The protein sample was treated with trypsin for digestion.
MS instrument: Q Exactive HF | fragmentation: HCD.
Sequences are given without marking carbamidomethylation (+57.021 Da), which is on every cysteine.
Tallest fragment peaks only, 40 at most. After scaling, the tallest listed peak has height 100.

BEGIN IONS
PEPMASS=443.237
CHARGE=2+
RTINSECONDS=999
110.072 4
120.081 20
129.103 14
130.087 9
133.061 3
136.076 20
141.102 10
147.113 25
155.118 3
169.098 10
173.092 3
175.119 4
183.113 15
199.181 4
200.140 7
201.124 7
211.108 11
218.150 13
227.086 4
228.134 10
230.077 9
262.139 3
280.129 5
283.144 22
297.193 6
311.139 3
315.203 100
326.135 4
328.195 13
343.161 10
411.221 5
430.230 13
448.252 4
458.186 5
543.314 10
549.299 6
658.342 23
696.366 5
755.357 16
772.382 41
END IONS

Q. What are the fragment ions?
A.
  129.103 y1-H2O+
  130.087 y1-NH3+
  141.102 internal PA-CO
  147.113 y1+
  169.098 internal PA
  200.140 a2+
  201.124 y2-NH3+
  211.108 b2-NH3+
  218.150 y2+
  228.134 b2+
  230.077 internal ND
  297.193 y3-H2O+
  315.203 y3+
  326.135 b3-NH3+
  343.161 b3+
  430.230 y4+
  458.186 internal NDLD
  543.314 y5+
  658.342 y6+
  755.357 y7-NH3+
  772.382 y7+

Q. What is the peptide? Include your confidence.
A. INDLDPAK (99%)

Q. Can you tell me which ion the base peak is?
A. The ion y3+ accounts for m/z 315.203: the last 3 residues (PAK), charge 1+.

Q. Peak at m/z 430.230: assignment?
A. Assignment for m/z 430.230: y4+, i.e. the last 4 residues (DPAK), charge 1+.

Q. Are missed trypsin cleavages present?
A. None present.